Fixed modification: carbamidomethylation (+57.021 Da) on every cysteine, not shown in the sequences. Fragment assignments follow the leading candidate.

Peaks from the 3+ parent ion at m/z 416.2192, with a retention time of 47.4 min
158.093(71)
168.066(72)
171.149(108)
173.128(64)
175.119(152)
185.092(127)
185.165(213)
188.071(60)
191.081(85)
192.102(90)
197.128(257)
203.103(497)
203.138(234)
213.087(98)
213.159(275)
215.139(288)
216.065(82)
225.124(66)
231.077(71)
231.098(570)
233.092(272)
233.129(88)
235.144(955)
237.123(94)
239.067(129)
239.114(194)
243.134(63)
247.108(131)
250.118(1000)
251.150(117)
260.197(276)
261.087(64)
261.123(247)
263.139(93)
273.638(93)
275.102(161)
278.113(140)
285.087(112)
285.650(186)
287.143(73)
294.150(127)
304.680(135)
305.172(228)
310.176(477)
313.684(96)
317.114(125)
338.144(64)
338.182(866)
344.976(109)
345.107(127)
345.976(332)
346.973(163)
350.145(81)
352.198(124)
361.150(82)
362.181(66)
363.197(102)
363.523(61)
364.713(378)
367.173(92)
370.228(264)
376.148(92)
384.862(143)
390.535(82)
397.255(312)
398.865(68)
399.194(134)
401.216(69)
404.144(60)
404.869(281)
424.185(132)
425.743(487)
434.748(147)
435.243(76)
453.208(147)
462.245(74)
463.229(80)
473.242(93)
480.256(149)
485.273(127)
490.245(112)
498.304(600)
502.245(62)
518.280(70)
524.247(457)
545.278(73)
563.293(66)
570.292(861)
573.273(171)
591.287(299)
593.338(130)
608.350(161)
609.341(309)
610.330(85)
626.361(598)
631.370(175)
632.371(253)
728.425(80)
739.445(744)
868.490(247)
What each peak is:
260.197	y2
397.255	y3
498.304	y4
626.361	y5
313.684	y5^2
739.445	y6
370.228	y6^2
868.490	y7
434.748	y7^2
485.273	y8^2
278.113	b2
608.350	y5-H2O
609.341	y5-NH3
304.680	y5-H2O^2
305.172	y5-NH3^2
425.743	y7-H2O^2
261.087	b2-NH3
361.150	b3-H2O
250.118	a2
352.198	internal THI
367.173	internal QTH
480.256	internal IQTH
Peptide: NYTEIQTHIK (secure)
Mods: none; Chemical formula: C55H87N15O18; Intensity explained: 31%; Order not shown by the fragments: N1-Y2, I9-K10

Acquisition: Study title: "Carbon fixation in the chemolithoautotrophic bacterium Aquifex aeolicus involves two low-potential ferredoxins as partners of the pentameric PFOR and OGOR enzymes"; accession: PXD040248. The sample was prepared from Aquifex aeolicus. The sample: strain: VF5; material: cells; medium: SME mineral medium with H2/CO2 and thiosulfate; time: late exponential phase; extract: soluble fraction. Proteins were proteolysed with trypsin. Spectra were acquired by HCD fragmentation; the instrument was Q Exactive.